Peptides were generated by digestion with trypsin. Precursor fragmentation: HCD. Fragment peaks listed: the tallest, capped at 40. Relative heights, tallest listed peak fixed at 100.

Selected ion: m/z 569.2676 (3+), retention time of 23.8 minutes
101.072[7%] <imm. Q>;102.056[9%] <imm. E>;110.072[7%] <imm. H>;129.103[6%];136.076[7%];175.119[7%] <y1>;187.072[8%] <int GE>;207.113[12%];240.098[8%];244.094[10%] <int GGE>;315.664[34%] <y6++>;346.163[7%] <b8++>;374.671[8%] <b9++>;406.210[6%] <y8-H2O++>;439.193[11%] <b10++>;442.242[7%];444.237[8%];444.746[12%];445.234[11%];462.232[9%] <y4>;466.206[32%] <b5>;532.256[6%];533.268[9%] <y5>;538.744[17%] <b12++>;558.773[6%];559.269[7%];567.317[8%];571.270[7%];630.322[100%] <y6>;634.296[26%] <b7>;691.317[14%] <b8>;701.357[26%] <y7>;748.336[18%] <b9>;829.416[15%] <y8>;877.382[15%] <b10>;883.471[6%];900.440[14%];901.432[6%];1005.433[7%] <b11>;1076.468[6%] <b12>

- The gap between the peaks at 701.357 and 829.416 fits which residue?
  Gap: 128.059 | Match: glutamine (Q) | Residue mass: 128.059

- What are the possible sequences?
  * HAAGEPAGGEQAPASAER	99%